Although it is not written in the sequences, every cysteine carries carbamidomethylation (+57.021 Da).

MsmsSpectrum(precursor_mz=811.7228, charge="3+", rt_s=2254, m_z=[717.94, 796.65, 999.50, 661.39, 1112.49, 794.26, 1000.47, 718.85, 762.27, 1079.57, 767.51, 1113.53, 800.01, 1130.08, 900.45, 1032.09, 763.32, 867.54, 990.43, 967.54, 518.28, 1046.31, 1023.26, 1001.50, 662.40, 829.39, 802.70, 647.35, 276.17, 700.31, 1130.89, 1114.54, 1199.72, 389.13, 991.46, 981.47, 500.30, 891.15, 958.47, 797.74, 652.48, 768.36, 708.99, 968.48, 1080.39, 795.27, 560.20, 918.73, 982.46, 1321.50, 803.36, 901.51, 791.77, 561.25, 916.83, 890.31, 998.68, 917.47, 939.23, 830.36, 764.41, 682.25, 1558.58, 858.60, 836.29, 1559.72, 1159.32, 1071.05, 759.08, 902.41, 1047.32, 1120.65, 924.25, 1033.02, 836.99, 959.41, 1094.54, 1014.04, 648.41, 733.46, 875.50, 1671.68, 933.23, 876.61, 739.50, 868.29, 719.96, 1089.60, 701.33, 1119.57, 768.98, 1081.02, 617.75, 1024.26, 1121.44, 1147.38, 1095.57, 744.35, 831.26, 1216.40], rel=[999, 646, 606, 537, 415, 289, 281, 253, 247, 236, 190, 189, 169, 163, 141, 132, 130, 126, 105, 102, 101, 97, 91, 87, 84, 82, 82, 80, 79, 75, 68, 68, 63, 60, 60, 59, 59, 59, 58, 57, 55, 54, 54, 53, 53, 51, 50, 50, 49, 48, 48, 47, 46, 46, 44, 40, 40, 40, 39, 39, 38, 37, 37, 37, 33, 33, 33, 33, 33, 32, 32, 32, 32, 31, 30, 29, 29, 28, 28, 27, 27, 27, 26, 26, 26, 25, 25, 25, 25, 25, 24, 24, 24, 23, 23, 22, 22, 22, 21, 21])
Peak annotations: 276.17 y2, 389.13 y3, 518.28 y4, 560.20 y9++, 617.75 y10++, 647.35 y5, 648.41 y5 13C, 661.39 y11++, 700.31 b7, 701.33 b7 13C, 717.94 y12++, 744.35 y6-H2O, 762.27 y6, 763.32 y6 13C, 767.51 y13++, 794.26 y14-NH3++ or y14-H2O++, 802.70 y14++, 829.39 b8, 830.36 b8 13C, 867.54 y15++, 875.50 y7, 900.45 b9, 901.51 b9 13C, 967.54 y17++, 981.47 b10-H2O, 990.43 y8, 991.46 y8 13C, 999.50 b10, 1000.47 b10 13C, 1023.26 b19++ or y18-H2O++, 1032.09 y18++, 1079.57 b20++ or y19-H2O++, 1094.54 b11-H2O, 1095.57 b11-H2O 13C, 1112.49 b11, 1113.53 b11 13C, 1119.57 y9, 1130.08 b21++, 1199.72 b12, 1321.50 y11, 1671.68 b16
Ranking:
- GAEIESLEAVISDEDIDEEITR (firm, 99%)
Intensity explained: 65%; Observed mass: 2432.147 Da; Residues whose order the peaks leave open: G1-I4, S6-L7

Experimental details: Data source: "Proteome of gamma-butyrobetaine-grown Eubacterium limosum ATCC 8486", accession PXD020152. The sample was obtained from Eubacterium limosum. The digesting enzyme was trypsin. MS instrument: Orbitrap Fusion. Fragment tolerance: 0.5 m/z.